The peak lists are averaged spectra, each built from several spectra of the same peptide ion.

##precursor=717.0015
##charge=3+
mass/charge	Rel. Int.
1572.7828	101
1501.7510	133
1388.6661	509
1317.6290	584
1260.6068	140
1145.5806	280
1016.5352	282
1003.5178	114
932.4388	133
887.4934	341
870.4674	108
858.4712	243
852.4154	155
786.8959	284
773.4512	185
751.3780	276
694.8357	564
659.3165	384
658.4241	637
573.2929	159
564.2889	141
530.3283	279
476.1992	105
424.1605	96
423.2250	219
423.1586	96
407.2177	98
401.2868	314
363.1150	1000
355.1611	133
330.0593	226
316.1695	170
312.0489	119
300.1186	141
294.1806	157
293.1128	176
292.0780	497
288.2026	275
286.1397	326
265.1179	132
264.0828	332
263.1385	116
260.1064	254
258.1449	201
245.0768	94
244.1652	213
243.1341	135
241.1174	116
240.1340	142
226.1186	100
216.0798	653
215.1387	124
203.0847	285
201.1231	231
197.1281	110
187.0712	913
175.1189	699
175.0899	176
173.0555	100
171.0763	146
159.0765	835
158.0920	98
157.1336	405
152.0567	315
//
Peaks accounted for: y(1) +R = 175.1189, y(2) +L = 288.2026, y(3) +I = 401.2868, y(4) +E = 530.3283, y(5) +K = 658.4241, y(6) +D = 773.4512, y(7) +N = 887.4934, y(8) +E = 1016.5352, y(9) +E = 1145.5806, y(9)^2 = 573.2929, y(10) +D = 1260.6068, y(11) +G = 1317.6290, y(11)^2 = 659.3165, y(12) +A = 1388.6661, y(12)^2 = 694.8357, y(13) +L = 1501.7510, y(13)^2 = 751.3780, y(14) +A = 1572.7828, y(14)^2 = 786.8959, y(15)^2 +M = 852.4154, y(16)^2 +C(+57.02) = 932.4388, b(2) +DA = 187.0712, b(3) +V = 286.1397, y(1)-NH3 = 158.0920, y(7)-NH3 = 870.4674, y(9)-H2O^2 = 564.2889, a(2) = 159.0765, a(3) = 258.1449, internal-GD = 173.0555, internal-MA-CO = 175.0899, internal-MA = 203.0847, internal-EI-CO = 215.1387, internal-EI = 243.1341, internal-DE = 245.0768, internal-VC(+57.02) = 260.1064, internal-C(+57.02)M-CO = 264.0828, internal-C(+57.02)M = 292.0780, internal-MAL = 316.1695, internal-C(+57.02)MA = 363.1150, internal-C(+57.02)MAL = 476.1992
Candidates, best first: {"DAVC(+57.02)MALAGDEENDKEILR": 0.99}
PTMs: carbamidomethylation on C4
Monoisotopic mass: 2147.9827 Da
Matched intensity: 74%
Cleavages seen: 17 of 18
Residues the ladder does not order: D1-A2

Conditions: Sample organism: Escherichia coli. Fragmentation by HCD.